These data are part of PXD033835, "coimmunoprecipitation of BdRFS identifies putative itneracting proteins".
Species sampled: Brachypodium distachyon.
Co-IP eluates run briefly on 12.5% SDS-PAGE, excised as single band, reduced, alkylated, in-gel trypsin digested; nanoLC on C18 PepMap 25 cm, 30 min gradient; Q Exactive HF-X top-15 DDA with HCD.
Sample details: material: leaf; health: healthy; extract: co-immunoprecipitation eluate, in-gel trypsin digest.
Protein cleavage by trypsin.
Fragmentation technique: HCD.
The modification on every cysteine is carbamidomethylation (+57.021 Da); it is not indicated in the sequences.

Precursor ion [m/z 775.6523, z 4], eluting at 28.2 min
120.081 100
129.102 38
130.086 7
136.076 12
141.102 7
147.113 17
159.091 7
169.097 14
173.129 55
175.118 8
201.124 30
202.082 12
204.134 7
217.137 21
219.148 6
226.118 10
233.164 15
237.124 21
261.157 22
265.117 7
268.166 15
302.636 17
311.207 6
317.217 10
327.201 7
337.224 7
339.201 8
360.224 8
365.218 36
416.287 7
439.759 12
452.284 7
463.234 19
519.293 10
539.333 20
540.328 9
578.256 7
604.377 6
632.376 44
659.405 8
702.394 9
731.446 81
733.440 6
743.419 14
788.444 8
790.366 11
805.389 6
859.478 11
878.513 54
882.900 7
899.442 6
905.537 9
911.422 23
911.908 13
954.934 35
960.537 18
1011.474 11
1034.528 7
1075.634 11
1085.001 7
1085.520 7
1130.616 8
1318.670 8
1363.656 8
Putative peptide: TVPPAVPGIVFLSGGQSEEEATKNLDAMNK
Match probability: 90%
PTMs: none
Molecular formula: C135H219N35O46S
Calculated monoisotopic mass: 3098.5594 Da
Precursor mass error: +6.7 ppm
Cleavages seen: 14 of 29
Order not fixed by the main ion series: T1-V2, P3-V10, G15-Q16, S17-E18, E19-A21, T22-K23, N24-L25, A27-M28
Peak labels:
m/z 120.081: imm F
m/z 129.102: y1-H2O
m/z 130.086: y1-NH3
m/z 147.113: y1
m/z 173.129: a2
m/z 201.124: b2
m/z 202.082: int(SGG)
m/z 261.157: y2
m/z 268.166: int(PAV)
m/z 365.218: int(VPPA)
m/z 463.234: y4
m/z 519.293: int(PPAVPG)
m/z 578.256: y5
m/z 790.366: y14²⁺
m/z 805.389: y7
m/z 882.900: y16²⁺
m/z 911.422: y17²⁺
m/z 954.934: y18²⁺
m/z 1011.474: y19²⁺
m/z 1034.528: y9
m/z 1085.001: y20²⁺
m/z 1363.656: y12